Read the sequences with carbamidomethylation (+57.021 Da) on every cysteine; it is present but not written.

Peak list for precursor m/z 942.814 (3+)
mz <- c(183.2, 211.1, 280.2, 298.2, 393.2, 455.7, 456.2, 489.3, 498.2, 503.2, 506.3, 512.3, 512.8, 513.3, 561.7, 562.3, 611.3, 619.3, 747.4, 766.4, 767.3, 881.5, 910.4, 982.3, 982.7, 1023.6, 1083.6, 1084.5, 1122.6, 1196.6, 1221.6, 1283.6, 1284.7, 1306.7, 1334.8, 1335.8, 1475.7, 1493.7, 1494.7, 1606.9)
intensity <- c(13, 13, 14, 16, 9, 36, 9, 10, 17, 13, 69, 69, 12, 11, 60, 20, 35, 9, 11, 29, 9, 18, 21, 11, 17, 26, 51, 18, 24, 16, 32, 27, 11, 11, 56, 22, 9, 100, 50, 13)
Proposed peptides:
- APISRAQLSVVDPDSAPGEIEYEVQR | 60%
- something unlisted | 40%
Neutral mass: 2825.420 Da
Ion assignments: 512.3 [b10^2+]; 561.7 [b11^2+ or y9^2+]; 619.3 [b12^2+]; 881.5 [b18^2+]; 1023.6 [b10]; 1122.6 [y9 or b11]; 1334.8 [b13]; 1335.8 [b13 isotope]; 1475.7 [y13-17]

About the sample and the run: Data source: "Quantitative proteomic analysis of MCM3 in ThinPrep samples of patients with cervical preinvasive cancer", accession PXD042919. Species sampled: Homo sapiens. Conditions of this sample: material: cervical cytology cells (ThinPrep liquid-based sample); method: Orbitrap Fusion Lumos, DDA. The digest was prepared with trypsin. Fragment m/z values are accurate only to about 0.5.